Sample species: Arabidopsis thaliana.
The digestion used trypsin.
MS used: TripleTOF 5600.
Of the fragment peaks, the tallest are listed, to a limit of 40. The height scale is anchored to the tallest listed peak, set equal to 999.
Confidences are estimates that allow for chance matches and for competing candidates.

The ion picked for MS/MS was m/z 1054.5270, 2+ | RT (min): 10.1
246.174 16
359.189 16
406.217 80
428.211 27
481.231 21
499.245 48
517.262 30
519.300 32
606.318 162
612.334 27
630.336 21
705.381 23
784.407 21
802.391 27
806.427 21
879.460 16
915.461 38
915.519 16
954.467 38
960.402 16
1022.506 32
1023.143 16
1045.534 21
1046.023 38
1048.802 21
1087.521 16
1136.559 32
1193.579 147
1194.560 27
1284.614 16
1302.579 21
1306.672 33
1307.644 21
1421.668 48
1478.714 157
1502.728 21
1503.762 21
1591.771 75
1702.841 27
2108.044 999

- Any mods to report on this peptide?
  Yes, it bears carbamidomethylation on C19.

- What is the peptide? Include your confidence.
  SIASSALGDLGNSETVSLC[Carbamidomethyl]VK (prob. 99%)

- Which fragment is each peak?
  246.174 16 unassigned
359.189 16 b4
406.217 80 y3
428.211 27 b5-H2O
481.231 21 unassigned
499.245 48 b6-H2O
517.262 30 b6
519.300 32 y4
606.318 162 y5
612.334 27 b7-H2O
630.336 21 b7
705.381 23 unassigned
784.407 21 unassigned
802.391 27 b9
806.427 21 unassigned
879.460 16 unassigned
915.461 38 b10
915.519 16 unassigned
954.467 38 y19++
960.402 16 unassigned
1022.506 32 y9
1023.143 16 unassigned
1045.534 21 precursor-H2O++
1046.023 38 precursor-NH3++
1048.802 21 unassigned
1087.521 16 unassigned
1136.559 32 y10
1193.579 147 y11
1194.560 27 unassigned
1284.614 16 b14-H2O
1302.579 21 unassigned
1306.672 33 y12
1307.644 21 unassigned
1421.668 48 y13
1478.714 157 y14
1502.728 21 b16
1503.762 21 unassigned
1591.771 75 y15
1702.841 27 b18
2108.044 999 precursor

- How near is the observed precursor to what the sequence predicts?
  theoretical_mz=1054.5306; error=-3.4 ppm.

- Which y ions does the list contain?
  y3, y4, y5, y9, y10, y11, y12, y13, y14, y15 and y19.

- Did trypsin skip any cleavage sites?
  None.